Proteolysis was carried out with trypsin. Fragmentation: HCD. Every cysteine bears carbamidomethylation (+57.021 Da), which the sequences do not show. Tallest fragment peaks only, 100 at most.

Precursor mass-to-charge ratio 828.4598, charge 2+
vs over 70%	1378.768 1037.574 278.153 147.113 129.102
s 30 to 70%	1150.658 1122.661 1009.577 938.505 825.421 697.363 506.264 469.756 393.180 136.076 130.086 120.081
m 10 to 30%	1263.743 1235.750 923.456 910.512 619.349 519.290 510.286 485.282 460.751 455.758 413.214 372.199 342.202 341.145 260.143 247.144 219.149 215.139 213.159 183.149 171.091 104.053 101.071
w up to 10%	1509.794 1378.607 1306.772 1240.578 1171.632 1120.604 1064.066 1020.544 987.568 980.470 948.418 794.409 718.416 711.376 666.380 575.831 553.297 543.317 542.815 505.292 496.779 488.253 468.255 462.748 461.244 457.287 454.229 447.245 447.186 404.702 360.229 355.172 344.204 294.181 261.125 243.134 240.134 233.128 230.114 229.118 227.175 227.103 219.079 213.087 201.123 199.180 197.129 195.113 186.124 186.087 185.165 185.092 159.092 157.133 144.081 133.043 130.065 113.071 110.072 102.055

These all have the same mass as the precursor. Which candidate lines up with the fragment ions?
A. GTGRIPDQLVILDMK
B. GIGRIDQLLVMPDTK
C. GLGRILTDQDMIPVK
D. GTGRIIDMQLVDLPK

GTGRIPDQLVILDMK, option A.

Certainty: firm
Fragment annotation: imm. Q (101.07) | imm. M (104.05) | y1-H2O (129.10) | y1-NH3 (130.09) | y1 (147.11) | int(PD-CO) (185.09) | int(LV-CO) (185.17) | int(IL-CO) (199.18) | int(LD-CO) (201.12) | int(PD) (213.09) | int(LV) (213.16) | int(IL) (227.18) | int(LD) (229.12) | y2-H2O (260.14) | y2-NH3 (261.13) | y2 (278.15) | int(PDQ) (341.15) | int(ILD) (342.20) | a4 (344.20) | b4-NH3 (355.17) | b4 (372.20) | y3 (393.18) | b8-NH3++ (404.70) | b8++ (413.21) | int(IPDQ) (454.23) | a5 (457.29) | b9-H2O++ (460.75) | b9-NH3++ (461.24) | b5-NH3 (468.26) | b9++ (469.76) | b5 (485.28) | y4-H2O (488.25) | y4 (506.26) | b10-H2O++ (510.29) | b10++ (519.29) | int(PDQLV) (553.30) | b11++ (575.83) | y5 (619.35) | int(PDQLVI) (666.38) | b7 (697.36) | y6 (718.42) | b8 (825.42) | a9 (910.51) | b9 (938.51) | a10 (1009.58) | b10-NH3 (1020.54) | b10 (1037.57) | a11 (1122.66) | b11 (1150.66) | y10 (1171.63) | a12 (1235.75) | b12 (1263.74) | b13 (1378.77)